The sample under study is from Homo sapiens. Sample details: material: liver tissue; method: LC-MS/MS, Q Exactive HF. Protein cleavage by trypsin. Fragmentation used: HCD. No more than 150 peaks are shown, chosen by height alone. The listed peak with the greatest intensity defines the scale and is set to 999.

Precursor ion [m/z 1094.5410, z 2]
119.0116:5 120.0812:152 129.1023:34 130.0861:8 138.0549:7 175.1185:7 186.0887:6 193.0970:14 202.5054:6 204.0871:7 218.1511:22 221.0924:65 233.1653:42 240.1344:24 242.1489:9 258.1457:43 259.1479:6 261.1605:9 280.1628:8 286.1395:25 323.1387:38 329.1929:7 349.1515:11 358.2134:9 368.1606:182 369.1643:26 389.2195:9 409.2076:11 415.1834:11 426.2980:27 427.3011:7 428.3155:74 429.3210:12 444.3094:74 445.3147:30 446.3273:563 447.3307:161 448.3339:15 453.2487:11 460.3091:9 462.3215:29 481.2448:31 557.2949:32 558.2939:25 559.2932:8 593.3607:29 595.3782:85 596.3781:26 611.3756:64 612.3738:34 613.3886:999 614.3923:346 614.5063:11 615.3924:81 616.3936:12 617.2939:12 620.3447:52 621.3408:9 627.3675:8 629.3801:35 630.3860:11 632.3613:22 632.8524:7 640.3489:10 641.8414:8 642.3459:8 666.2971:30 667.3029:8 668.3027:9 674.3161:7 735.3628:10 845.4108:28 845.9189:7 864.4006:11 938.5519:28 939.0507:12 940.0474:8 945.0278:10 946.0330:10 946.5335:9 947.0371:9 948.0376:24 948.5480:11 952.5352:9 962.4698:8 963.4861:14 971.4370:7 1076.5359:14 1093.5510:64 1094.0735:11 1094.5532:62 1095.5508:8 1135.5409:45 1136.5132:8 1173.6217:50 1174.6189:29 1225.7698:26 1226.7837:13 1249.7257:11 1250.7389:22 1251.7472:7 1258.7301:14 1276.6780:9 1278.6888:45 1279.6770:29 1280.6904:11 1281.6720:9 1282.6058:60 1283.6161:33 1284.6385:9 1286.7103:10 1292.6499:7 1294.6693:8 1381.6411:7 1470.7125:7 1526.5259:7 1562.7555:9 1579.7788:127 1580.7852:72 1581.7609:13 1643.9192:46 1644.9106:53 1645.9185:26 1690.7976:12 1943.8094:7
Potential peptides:
#1 GYFIQPTVFGDVQ(deam)DGMTIAK (prob. 0.99)
Molecular formula: C100H150N22O31S; Monoisotopic mass: 2187.0558 Da; Precursor error: +5.3 ppm; Matched intensity: 21%; Cleavages seen: 10 of 19; Observed mass: 2187.067 Da; Stretches of unproven order: G1-Y2, P6-V8, G10-D11, V12-Q13, G15-I18, A19-K20
Assigned peaks: 120.0812: imm(F), 129.1023: y1-H2O, 130.0861: y1-NH3, 193.0970: a2, 218.1511: y2, 221.0924: b2, 368.1606: b3, 369.1643: b3 M+1, 389.2195: FIQ internal, 453.2487: a4, 481.2448: b4, 617.2939: PTVFGD internal, 620.3447: y6, 735.3628: y7, 845.4108: y16-H2O 2+, 845.9189: y16-H2O 2+ M+1, 963.4861: y9, 1135.5409: y11, 1282.6058: y12, 1283.6161: y12 M+1, 1562.7555: y15-NH3, 1579.7788: y15, 1580.7852: y15 M+1, 1690.7976: y16-NH3